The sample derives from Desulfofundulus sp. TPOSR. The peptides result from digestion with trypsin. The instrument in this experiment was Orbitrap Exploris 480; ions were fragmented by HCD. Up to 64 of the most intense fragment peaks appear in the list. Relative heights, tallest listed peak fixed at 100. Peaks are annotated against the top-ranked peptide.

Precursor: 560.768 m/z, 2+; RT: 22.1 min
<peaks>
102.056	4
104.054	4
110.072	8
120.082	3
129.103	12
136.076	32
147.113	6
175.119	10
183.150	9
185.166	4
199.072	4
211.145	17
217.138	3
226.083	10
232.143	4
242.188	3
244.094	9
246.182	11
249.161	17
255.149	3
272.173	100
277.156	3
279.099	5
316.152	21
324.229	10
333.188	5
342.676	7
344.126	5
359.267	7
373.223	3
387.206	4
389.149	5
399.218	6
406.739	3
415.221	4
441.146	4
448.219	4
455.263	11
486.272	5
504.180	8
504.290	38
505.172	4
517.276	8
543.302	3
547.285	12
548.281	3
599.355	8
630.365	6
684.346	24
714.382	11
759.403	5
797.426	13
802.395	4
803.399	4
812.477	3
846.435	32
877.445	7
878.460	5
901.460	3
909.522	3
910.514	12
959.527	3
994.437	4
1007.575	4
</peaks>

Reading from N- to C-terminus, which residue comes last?
Arginine, i.e. R.

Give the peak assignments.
{"y(1) +R": 175.119, "y(2) +P": 272.173, "y(4) +VD": 486.272, "y(5) +L": 599.355, "y(6) +D": 714.382, "y(7) +Y": 877.445, "b(2) +EN": 244.094, "y(2)-17": 255.149, "b(2)-18": 226.083, "b(3)-18": 389.149, "b(4)-18": 504.180, "a(1)": 102.056, "Imm-Y": 136.076}

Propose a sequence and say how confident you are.
ENYDLVDPR
ID confidence: secure, 99%
Competing matches: n/a

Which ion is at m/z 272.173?
For m/z 272.173, the assignment is y(2): the last 2 residues (PR), charge 1+.

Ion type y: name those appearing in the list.
y1, y2, y4, y5, y6 and y7.